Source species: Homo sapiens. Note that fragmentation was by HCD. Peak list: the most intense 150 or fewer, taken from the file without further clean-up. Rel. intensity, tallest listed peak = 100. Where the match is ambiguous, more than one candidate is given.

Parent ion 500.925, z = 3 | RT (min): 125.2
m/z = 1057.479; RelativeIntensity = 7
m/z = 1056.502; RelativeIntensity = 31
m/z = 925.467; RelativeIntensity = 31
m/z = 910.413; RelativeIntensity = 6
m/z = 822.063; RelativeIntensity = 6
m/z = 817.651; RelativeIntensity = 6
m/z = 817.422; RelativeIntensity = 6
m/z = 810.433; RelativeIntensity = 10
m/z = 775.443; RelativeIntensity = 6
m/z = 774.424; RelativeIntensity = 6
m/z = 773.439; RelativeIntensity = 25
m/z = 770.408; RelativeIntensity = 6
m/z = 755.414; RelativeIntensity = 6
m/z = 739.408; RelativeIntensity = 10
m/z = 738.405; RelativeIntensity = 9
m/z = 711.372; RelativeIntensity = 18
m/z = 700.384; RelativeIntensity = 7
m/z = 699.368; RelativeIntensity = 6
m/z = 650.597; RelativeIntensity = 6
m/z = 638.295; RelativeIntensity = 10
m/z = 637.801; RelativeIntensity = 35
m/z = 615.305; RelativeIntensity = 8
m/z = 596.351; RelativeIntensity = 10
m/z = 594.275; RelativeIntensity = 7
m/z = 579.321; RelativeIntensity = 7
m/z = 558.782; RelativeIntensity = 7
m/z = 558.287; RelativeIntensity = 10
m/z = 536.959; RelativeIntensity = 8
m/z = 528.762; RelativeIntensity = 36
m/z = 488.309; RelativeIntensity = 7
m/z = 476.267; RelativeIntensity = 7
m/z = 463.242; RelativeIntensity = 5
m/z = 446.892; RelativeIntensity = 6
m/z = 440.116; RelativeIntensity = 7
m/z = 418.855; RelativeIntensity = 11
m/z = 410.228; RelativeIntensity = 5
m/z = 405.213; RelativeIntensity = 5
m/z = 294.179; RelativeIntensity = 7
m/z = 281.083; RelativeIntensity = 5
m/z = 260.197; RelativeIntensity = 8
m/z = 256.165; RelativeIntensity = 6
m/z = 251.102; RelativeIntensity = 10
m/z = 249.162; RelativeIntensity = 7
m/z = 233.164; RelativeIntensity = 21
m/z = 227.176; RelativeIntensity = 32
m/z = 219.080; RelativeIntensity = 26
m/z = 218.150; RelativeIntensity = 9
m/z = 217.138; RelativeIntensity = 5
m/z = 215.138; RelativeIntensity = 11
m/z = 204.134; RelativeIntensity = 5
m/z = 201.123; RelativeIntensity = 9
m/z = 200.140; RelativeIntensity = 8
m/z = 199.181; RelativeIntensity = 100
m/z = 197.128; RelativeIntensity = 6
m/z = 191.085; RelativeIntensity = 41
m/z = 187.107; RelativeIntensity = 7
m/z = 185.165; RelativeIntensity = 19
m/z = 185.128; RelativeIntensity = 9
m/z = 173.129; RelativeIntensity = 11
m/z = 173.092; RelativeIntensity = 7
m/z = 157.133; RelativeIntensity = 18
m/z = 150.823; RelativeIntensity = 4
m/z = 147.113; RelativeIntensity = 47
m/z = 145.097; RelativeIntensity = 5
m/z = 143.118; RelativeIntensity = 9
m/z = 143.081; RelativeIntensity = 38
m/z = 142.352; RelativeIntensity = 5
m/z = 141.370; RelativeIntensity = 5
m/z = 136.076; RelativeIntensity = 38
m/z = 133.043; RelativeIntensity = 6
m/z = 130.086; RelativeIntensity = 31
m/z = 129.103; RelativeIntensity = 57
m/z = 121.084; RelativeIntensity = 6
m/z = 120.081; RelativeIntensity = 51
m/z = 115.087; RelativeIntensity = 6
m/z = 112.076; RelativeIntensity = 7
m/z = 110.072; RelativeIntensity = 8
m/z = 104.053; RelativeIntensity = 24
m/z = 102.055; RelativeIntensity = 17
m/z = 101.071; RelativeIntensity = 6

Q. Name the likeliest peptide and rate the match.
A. ILSMMDVDHQIAK
Estimated confidence: 99%

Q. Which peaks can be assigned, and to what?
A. 199.181 a2, 129.103 y1-H2O, 147.113 y1, 191.085 internal-SM-CO, 528.762 y9^2+, 637.801 y11^2+, 227.176 b2, 130.086 y1-NH3, 1056.502 y9, 925.467 y8, 219.080 internal-SM, 104.053 immonium M, 157.133 internal-IA-CO, 711.372 y6, 810.433 y7, 596.351 y5, 558.287 b5-H2O, 185.128 internal-IA, 218.150 y2, 201.123 y2-NH3, 110.072 immonium H, 200.140 y2-H2O, 594.275 y10^2+, 579.321 y5-NH3, 101.071 immonium Q, 463.242 y8^2+

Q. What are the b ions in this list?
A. b2.

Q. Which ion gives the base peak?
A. That peak, m/z 199.181, is a2: the first 2 residues (IL), charge 1+, minus CO.